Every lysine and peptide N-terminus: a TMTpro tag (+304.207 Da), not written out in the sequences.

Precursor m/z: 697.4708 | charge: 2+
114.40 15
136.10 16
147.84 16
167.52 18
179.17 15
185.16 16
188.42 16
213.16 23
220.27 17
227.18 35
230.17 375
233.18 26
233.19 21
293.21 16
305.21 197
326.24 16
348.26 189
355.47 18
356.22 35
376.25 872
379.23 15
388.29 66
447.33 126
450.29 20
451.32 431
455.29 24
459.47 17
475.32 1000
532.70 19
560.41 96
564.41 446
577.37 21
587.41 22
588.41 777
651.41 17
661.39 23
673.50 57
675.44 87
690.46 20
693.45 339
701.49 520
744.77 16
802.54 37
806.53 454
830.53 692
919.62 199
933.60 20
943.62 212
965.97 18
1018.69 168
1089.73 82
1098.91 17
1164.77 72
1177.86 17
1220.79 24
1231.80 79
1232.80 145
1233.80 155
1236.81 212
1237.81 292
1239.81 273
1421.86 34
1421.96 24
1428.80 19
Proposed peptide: AVILELK (almost certain, 99%)
Molecular formula: C53[13C]14H118N10[15N]4O16 | Precursor error: +5.0 ppm | Share of listed intensity explained: 75% | Backbone bonds with an ion: 6 of 6 | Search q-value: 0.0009 | Source protein: Thimet oligopeptidase (Thop1, Q8C1A5) | Residues: 311-317 | Organism: Mus musculus | Measured neutral mass: 1392.927 Da
Fragment annotation: 185.16 int. VI-CO | 213.16 int. VI | 227.18 int. IL | 305.21 tag ion | 326.24 int. VIL | 348.26 a(1) | 356.22 int. ILE | 376.25 b(1) | 447.33 a(2) | 451.32 y(1) | 455.29 int. VILE | 475.32 b(2) | 560.41 a(3) | 564.41 y(2) | 588.41 b(3) | 673.50 a(4) | 675.44 y(3)-H2O | 693.45 y(3) | 701.49 b(4) | 802.54 a(5) | 806.53 y(4) | 830.53 b(5) | 919.62 y(5) | 943.62 b(6) | 1018.69 y(6)

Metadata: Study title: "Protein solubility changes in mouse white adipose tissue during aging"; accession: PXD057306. The sample derives from Mus musculus. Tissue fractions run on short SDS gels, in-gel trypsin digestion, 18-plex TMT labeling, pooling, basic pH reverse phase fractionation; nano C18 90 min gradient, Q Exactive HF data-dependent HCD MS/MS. The protein sample was treated with trypsin for digestion. For these measurements the instrument was Q Exactive HF and fragmentation was done by HCD.